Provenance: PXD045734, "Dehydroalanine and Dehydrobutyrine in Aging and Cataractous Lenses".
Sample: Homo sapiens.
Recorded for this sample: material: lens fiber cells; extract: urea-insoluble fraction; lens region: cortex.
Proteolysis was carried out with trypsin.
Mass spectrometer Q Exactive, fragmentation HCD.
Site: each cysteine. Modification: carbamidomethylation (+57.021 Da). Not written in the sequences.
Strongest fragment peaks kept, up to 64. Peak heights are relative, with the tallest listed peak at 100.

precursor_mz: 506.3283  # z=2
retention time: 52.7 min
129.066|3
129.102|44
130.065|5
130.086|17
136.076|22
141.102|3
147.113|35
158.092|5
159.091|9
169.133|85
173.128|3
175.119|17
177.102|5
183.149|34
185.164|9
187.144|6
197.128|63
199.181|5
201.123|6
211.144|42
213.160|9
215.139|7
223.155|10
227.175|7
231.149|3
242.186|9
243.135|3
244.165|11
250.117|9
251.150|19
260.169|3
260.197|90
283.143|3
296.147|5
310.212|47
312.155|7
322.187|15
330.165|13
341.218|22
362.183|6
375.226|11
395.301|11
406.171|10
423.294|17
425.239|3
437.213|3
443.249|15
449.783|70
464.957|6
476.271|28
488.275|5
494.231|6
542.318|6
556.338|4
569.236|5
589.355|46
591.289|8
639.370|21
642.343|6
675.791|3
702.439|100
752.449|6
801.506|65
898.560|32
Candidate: LPVLLTDLK
Assignment confidence: firm
Monoisotopic mass: 1010.6376 Da | Precursor mass error: +4.4 ppm | Matched intensity: 79% | Backbone bonds with an ion: 8 of 8 | Organism: Homo sapiens | Observed mass: 1010.642 Da | Cleavage: one end was not made by the enzyme
What each peak is:
y1-H2O	129.102
y1-NH3	130.086
y1	147.113
internal PV-CO	169.133
a2	183.149
internal VL-CO	185.164
internal LT-CO	187.144
internal PV	197.128
internal LL-CO	199.181
b2	211.144
internal VL	213.160
internal LT	215.139
internal LL	227.175
y2-H2O	242.186
y2	260.197
b3	310.212
internal LTD-H2O	312.155
internal LTD	330.165
y3	375.226
a4	395.301
b4	423.294
internal LLTD	443.249
y8++	449.783
y4	476.271
y5	589.355
internal PVLLTD	639.370
y6	702.439
b7	752.449
y7	801.506
y8	898.560